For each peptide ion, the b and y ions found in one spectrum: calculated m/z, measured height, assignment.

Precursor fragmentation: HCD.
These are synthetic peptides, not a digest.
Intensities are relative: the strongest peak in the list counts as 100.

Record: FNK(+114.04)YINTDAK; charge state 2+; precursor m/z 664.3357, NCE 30
(147.113, 14) y(1);
(218.150, 36) y(2);
(262.119, 14) b(2);
(333.177, 10) y(3);
(434.225, 14) y(4);
(504.257, 31) b(3);
(533.780, 31) y(8)^2+;
(548.267, 49) y(5);
(590.801, 22) y(9)^2+;
(661.352, 52) y(6);
(667.320, 9) b(4);
(780.404, 8) b(5);
(824.415, 100) y(7);
(894.447, 2) b(6);
(1066.553, 33) y(8);
(1110.521, 2) b(8);
(1180.596, 5) y(9);
(1181.559, 3) b(9)

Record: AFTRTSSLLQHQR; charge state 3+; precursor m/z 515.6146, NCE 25
(175.119, 11) y(1);
(219.113, 17) b(2);
(220.622, 14) y(3)^2+;
(284.651, 6) y(4)^2+;
(303.178, 28) y(2);
(341.193, 42) y(5)^2+;
(397.735, 7) y(6)^2+;
(432.732, 11) b(8)^2+;
(440.236, 70) y(3);
(489.274, 6) b(9)^2+;
(568.295, 100) y(4);
(621.833, 16) b(11)^2+;
(663.865, 60) y(11)^2+;
(681.379, 36) y(5);
(685.862, 11) b(12)^2+;
(737.400, 7) y(12)^2+;
(751.373, 38) b(7);
(864.457, 90) b(8);
(977.541, 38) b(9);
(1105.600, 20) b(10)

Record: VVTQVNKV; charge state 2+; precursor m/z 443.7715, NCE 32
(118.086, 20) y(1);
(199.144, 61) b(2);
(246.181, 32) y(2);
(300.192, 4) b(3);
(344.703, 6) y(6)^2+;
(360.224, 44) y(3);
(385.232, 9) b(7)^2+;
(428.250, 5) b(4);
(459.293, 42) y(4);
(527.319, 3) b(5);
(587.351, 13) y(5);
(688.399, 100) y(6);
(787.467, 25) y(7)

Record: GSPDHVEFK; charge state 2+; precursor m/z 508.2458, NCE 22
(145.061, 5) b(2);
(147.113, 3) y(1);
(294.181, 15) y(2);
(423.224, 2) y(3);
(436.219, 100) y(7)^2+;
(479.735, 4) y(8)^2+;
(494.199, 1) b(5);
(522.292, 2) y(4);
(593.268, 2) b(6);
(659.351, 4) y(5);
(722.310, 10) b(7);
(774.378, 3) y(6);
(869.379, 3) b(8);
(871.431, 12) y(7)

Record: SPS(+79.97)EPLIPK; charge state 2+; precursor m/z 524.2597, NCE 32
(147.113, 33) y(1);
(185.092, 18) b(2);
(244.166, 100) y(2);
(284.197, 10) y(5)^2+;
(357.250, 5) y(3);
(480.744, 22) y(8)^2+;
(481.133, 5) b(4);
(567.386, 18) y(5);
(578.186, 2) b(5);
(691.270, 8) b(6);
(696.429, 3) y(6);
(804.354, 2) b(7);
(863.427, 6) y(7)

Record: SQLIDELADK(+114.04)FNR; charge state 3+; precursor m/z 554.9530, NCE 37
(175.119, 14) y(1);
(216.098, 95) b(2);
(289.162, 16) y(2);
(329.182, 18) b(3);
(339.688, 2) y(4)^2+;
(397.201, 3) y(5)^2+;
(432.720, 5) y(6)^2+;
(436.230, 34) y(3);
(489.262, 5) y(7)^2+;
(553.783, 1) y(8)^2+;
(611.297, 3) y(9)^2+;
(678.368, 51) y(4);
(686.336, 3) b(6);
(724.381, 2) y(11)^2+;
(793.395, 65) y(5);
(864.432, 100) y(6);
(977.516, 33) y(7);
(1106.559, 21) y(8);
(1221.586, 55) y(9);
(1334.670, 3) y(10)

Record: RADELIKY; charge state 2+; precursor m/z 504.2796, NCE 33
(182.081, 13) y(1);
(293.153, 9) b(5)^2+;
(310.176, 32) y(2);
(343.172, 13) b(3);
(413.743, 1) b(7)^2+;
(423.260, 6) y(3);
(472.215, 38) b(4);
(585.299, 87) b(5);
(698.383, 100) b(6);
(826.478, 12) b(7)

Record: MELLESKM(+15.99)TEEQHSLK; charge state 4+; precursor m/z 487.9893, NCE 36
(147.113, 65) y(1);
(260.197, 27) y(2);
(261.090, 100) b(2);
(347.229, 61) y(3);
(374.174, 11) b(3);
(484.288, 48) y(4);
(559.761, 6) y(9)^2+;
(612.346, 23) y(5);
(623.808, 6) y(10)^2+;
(667.324, 42) y(11)^2+;
(731.846, 38) y(12)^2+;
(741.389, 50) y(6);
(788.388, 32) y(13)^2+;
(870.432, 37) y(7);
(971.479, 56) y(8);
(1118.515, 28) y(9)

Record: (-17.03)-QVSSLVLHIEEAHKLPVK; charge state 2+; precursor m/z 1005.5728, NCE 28
(147.113, 11) y(1);
(246.181, 2) y(2);
(343.234, 100) y(3);
(385.172, 10) b(4);
(456.318, 32) y(4);
(498.256, 35) b(5);
(584.413, 10) y(5);
(597.324, 41) b(6);
(650.872, 19) y(11)^2+;
(707.414, 25) y(12)^2+;
(710.408, 9) b(7);
(721.472, 7) y(6);
(756.948, 12) y(13)^2+;
(777.917, 17) b(14)^2+;
(792.509, 9) y(7);
(813.490, 2) y(14)^2+;
(834.459, 46) b(15)^2+;
(847.467, 25) b(8);
(857.007, 4) y(15)^2+;
(882.986, 10) b(16)^2+;
(900.523, 4) y(16)^2+;
(921.552, 8) y(8);
(932.520, 33) b(17)^2+;
(960.551, 17) b(9);
(1050.594, 25) y(9);
(1089.594, 8) b(10);
(1163.678, 23) y(10);
(1218.636, 9) b(11);
(1289.674, 10) b(12);
(1300.737, 36) y(11);
(1413.821, 23) y(12);
(1426.733, 9) b(13);
(1512.890, 6) y(13);
(1554.828, 18) b(14);
(1667.911, 19) b(15)